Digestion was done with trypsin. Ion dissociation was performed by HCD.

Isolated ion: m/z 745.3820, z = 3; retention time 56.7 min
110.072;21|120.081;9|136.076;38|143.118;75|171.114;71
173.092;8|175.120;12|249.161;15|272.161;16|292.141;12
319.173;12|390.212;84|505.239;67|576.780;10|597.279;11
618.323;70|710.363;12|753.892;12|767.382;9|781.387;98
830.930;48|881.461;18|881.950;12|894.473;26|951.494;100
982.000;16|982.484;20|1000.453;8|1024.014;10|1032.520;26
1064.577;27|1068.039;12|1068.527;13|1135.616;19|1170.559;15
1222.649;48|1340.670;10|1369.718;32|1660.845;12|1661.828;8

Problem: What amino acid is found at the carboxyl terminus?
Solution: It is arginine (R).

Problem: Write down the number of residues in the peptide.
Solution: It contains 22 residues.

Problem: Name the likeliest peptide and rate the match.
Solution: VATSNTPGHFSALGLYIDAGSR
Reliability: 99%
Also possible: n/a

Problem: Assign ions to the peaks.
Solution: 110.072 -> immonium H, 120.081 -> immonium F, 136.076 -> immonium Y, 143.118 -> a2, 171.114 -> b2, 173.092 -> int AT, 175.120 -> y1, 272.161 -> b3, 292.141 -> int PGH, 319.173 -> y3, 390.212 -> y4, 505.239 -> y5, 576.780 -> b12-H2O^2, 597.279 -> int PGHFSA, 618.323 -> y6, 753.892 -> y14^2, 781.387 -> y7, 830.930 -> y16^2, 881.461 -> y17^2, 894.473 -> y8, 951.494 -> y9, 982.000 -> y19^2, 1032.520 -> y20^2, 1064.577 -> y10, 1068.039 -> y21^2, 1135.616 -> y11, 1170.559 -> b12, 1222.649 -> y12, 1340.670 -> b14, 1369.718 -> y13, 1660.845 -> y16

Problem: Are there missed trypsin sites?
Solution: No missed cleavages.

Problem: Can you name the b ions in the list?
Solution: b2, b3, b12 and b14.

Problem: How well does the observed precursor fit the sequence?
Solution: The expected m/z is 745.3782, making the error +5.1 ppm.

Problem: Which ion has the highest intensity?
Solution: The m/z 951.494 peak is y9, meaning the last 9 residues (GLYIDAGSR), charge 1+.